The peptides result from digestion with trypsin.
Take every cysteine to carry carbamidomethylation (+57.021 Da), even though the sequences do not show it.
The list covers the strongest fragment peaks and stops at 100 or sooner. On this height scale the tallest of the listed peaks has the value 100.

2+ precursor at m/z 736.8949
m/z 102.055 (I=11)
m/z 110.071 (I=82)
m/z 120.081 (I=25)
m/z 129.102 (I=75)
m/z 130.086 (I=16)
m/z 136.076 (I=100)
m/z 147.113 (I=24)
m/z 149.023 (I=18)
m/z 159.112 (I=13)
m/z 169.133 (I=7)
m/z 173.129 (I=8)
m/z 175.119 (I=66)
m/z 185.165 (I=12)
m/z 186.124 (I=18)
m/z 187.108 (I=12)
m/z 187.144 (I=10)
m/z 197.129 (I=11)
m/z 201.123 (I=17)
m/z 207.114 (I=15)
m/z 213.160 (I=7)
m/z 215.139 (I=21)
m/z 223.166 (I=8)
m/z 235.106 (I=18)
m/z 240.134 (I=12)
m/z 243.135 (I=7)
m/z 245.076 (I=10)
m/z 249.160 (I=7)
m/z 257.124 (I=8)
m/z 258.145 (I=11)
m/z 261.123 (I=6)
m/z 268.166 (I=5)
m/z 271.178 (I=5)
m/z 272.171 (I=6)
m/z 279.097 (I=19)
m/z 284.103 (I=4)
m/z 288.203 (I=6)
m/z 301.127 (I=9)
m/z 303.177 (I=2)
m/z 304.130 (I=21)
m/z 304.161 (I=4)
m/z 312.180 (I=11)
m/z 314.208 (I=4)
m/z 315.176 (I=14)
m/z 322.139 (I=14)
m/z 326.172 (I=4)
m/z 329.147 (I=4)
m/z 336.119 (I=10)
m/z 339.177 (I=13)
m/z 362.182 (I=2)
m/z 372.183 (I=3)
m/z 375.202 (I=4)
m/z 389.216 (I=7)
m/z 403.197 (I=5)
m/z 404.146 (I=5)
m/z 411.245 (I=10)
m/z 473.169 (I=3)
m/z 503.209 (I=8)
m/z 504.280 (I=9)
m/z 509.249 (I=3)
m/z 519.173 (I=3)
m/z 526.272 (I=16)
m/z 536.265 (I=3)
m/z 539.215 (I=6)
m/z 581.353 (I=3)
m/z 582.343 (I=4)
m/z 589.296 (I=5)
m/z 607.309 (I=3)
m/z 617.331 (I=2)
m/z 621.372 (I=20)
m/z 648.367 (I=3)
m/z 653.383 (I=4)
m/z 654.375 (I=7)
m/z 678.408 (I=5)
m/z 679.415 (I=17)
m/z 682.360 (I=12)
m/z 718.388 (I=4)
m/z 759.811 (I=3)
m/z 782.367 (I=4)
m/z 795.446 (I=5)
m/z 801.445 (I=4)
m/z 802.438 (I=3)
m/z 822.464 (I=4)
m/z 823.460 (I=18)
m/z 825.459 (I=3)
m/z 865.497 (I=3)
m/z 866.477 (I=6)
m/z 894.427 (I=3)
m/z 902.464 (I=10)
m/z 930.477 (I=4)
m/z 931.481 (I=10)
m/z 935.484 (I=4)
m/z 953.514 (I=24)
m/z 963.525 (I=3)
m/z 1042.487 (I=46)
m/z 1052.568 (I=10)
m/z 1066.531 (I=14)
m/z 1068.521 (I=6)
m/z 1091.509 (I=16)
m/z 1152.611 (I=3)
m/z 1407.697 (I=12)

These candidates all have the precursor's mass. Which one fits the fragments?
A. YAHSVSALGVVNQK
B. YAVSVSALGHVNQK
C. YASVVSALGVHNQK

Chosen: C (YASVVSALGVHNQK).

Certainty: very high, 99%
Identified fragments:
  110.071 H immonium
  129.102 y1-H2O
  130.086 y1-NH3
  136.076 Y immonium
  147.113 y1
  207.114 a2
  235.106 b2
  258.145 y2-NH3
  304.130 b3-H2O
  322.139 b3
  372.183 y3-NH3
  389.216 y3
  403.197 b4-H2O
  509.249 y4-NH3
  526.272 y4
  589.296 b6-H2O
  607.309 b6
  682.360 y6
  795.446 y7
  866.477 y8
  953.514 y9
  1052.568 y10